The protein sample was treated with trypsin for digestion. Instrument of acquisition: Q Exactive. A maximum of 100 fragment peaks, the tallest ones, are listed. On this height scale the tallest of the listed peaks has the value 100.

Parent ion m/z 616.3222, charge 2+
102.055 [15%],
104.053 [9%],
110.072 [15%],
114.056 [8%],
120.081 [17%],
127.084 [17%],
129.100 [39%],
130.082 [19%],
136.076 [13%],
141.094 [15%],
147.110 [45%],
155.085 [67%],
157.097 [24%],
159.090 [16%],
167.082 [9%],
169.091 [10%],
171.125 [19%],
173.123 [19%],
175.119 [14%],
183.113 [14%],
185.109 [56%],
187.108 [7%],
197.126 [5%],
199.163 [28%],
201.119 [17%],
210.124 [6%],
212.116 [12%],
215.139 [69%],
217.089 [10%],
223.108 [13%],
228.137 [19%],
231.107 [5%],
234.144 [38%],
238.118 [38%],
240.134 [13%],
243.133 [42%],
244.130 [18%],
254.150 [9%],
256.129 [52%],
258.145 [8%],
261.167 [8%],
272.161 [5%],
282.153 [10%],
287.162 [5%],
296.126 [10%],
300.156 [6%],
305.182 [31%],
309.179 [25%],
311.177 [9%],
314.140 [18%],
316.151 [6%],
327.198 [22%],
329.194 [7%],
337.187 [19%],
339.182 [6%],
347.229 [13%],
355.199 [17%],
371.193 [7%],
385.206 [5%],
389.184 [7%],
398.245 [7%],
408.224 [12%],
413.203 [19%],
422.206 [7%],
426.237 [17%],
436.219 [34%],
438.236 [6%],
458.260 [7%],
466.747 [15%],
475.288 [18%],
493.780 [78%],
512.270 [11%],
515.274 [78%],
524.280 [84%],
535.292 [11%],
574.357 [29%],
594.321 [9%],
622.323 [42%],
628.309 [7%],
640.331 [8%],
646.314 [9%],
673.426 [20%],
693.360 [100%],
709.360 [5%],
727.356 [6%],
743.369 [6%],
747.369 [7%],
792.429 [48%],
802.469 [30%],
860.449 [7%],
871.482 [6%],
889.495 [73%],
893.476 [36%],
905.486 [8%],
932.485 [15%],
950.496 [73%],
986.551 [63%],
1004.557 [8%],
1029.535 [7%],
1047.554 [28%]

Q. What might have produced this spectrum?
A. (+42.01)-AAPGTVASVMASK 0.99

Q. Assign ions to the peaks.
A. y2 = 234.144, y3 = 305.182, y4 = 436.219, y5 = 535.292, y6 = 622.323, y7 = 693.360, y8 = 792.429, y9 = 893.476, y10 = 950.496, y11 = 1047.554, y11++ = 524.280, b1 = 114.056, y9-H2O++ = 438.236, y10-H2O = 932.485, y10-H2O++ = 466.747, y11-H2O = 1029.535, y11-H2O++ = 515.274, b2-H2O = 167.082, b5-H2O = 422.206, a2 = 157.097, a3 = 254.150, int. PGT-H2O = 238.118, int. GTV-H2O = 240.134, int. PGT = 256.129, int. GTV = 258.145, int. TVA = 272.161, int. PGTV = 355.199, int. ASVM = 389.184, int. PGTVA = 426.237, Imm-M = 104.053
Likely also present: IEPSEVVQSLK [z=2] - b2 = 243.133, y3 = 347.229, y4 = 475.288, y5 = 574.357, y6 = 673.426, y7 = 802.469, y8 = 889.495, y9 = 986.551